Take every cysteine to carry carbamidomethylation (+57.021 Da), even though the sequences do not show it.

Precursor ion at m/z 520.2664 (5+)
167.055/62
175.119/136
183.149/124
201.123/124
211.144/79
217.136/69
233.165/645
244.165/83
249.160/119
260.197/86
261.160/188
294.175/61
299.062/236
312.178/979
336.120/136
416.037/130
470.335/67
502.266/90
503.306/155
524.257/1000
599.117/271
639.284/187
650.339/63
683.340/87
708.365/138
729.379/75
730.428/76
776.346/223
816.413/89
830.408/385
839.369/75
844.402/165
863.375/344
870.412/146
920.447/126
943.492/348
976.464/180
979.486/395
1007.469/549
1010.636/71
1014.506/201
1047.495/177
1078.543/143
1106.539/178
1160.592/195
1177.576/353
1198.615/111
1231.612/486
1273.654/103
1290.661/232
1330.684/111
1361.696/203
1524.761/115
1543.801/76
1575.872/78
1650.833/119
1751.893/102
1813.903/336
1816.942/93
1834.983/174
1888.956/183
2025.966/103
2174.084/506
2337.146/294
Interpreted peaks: {"175.119": "y(1)", "312.178": "y(2)", "524.257": "y(4)", "639.284": "y(5)", "776.346": "y(6)", "863.375": "y(7)", "976.464": "y(8)", "1047.495": "y(9)", "1231.612": "y(11)", "1330.684": "y(12)", "1524.761": "y(14)", "1751.893": "y(16)", "1888.956": "y(17)", "2174.084": "y(20)", "2337.146": "y(21)", "261.160": "b(2)", "1078.543": "y(20)-H2O++", "233.165": "a(2)", "201.123": "int(LS)", "336.120": "int(YGD)"}
Hits:
1. FLYGDLHNIGHVAIALSHDPDHR, 0.99
Calculated monoisotopic mass: 2596.2935 Da
Precursor error: +0.8 ppm
Explained intensity: 47%
Bond coverage: 15 of 22
Protein match: Tyrosinase copper-binding domain-containing protein (g.24547, A0A1B6ERM2)
Precursor neutral mass: 2596.296 Da
Stretches of unproven order: F1-L2, G4-L6, N8-I9, G10-H11, A13-I14, P20-D21

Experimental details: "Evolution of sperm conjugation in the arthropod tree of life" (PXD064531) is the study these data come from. The peptides result from digestion with trypsin. The instrument in this experiment was Orbitrap Fusion Lumos.